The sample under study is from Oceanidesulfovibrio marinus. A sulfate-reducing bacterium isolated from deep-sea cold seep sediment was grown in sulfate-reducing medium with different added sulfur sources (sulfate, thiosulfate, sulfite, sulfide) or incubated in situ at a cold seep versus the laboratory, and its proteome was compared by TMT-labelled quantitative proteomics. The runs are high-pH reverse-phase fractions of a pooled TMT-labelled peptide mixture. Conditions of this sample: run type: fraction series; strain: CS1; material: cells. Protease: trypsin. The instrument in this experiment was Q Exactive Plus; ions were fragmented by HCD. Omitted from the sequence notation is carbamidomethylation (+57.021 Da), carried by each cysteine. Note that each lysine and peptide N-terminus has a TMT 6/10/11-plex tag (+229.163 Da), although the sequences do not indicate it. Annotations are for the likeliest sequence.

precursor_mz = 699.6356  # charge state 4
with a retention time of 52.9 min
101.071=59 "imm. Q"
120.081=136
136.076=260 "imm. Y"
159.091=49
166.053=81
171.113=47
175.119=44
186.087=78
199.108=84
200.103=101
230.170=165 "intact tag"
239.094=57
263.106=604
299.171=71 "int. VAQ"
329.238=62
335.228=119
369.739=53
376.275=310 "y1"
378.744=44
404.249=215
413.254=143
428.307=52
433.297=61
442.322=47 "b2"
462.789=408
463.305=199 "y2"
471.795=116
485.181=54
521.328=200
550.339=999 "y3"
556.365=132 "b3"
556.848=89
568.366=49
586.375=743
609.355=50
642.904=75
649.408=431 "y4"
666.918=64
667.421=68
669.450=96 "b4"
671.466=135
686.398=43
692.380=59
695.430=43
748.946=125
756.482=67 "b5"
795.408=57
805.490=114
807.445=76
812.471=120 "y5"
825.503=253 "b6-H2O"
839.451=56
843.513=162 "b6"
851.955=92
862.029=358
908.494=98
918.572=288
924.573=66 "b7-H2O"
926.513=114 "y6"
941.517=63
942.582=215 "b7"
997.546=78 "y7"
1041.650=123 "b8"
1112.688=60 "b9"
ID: IVNISSVVAQMGNAGQANYVSSK, 99%
Modified residues: only the fixed ones; Molecular formula: C115[13C]8H205N31[15N]2O38S; Monoisotopic mass: 2794.5053 Da; Matched intensity: 42%; Bond coverage: 15 of 22; Residues whose order the peaks leave open: I1-V2, Q10-Q16